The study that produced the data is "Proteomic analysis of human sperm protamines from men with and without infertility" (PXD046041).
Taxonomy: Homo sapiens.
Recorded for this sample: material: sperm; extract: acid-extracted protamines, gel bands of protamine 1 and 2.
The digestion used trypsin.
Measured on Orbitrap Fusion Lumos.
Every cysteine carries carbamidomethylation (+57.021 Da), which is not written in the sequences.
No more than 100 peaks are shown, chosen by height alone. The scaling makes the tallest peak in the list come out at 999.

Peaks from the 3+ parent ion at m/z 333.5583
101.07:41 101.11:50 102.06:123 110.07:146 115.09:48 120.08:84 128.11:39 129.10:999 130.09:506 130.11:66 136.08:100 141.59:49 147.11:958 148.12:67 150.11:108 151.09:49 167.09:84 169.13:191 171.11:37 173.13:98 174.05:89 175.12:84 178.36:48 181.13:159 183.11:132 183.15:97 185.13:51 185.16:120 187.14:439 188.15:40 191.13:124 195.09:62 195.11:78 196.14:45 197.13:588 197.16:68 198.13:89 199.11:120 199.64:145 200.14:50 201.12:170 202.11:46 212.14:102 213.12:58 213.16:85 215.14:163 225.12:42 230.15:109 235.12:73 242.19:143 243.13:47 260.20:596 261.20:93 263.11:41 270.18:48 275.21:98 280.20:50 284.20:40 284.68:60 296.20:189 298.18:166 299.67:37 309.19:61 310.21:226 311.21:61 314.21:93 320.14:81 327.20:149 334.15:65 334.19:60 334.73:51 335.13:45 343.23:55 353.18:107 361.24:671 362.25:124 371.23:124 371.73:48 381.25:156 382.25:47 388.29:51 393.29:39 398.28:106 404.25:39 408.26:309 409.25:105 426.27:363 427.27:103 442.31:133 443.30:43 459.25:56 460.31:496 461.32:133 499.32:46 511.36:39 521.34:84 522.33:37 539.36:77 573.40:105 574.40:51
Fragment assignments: 101.11 a1, 129.10 y1-H2O, 130.09 y1-NH3, 130.11 y1-H2O iso1, 147.11 y1, 148.12 y1 iso1, 212.14 b2-H2O, 213.12 b2-NH3, 230.15 b2, 242.19 y2-H2O, 260.20 y2, 261.20 y2 iso1, 270.18 b5^2, 296.20 internal IVT-H2O, 298.18 internal TPV, 309.19 b3-H2O, 310.21 internal PVI, 314.21 internal IVT, 327.20 b3, 343.23 y3-H2O, 361.24 y3, 362.25 y3 iso1, 398.28 a4, 408.26 b4-H2O, 409.25 b4-NH3, 426.27 b4, 427.27 b4 iso1, 442.31 y4-H2O, 443.30 y4-H2O iso1, 460.31 y4, 461.32 y4 iso1, 511.36 a5, 521.34 b5-H2O, 522.33 b5-NH3, 539.36 b5, 573.40 y5, 574.40 y5 iso1
Proposed peptide: KTPVIVTLK (99%)
Mods: none; Elemental formula: C47H87N11O12; Theoretical neutral mass: 997.6536 Da; Precursor mass error: -0.5 ppm; Explained intensity: 57%; Backbone bonds with an ion: 7 of 8; From protein: Hypoxia up-regulated protein 1 (HYOU1, Q9Y4L1); Order not shown by the fragments: K1-T2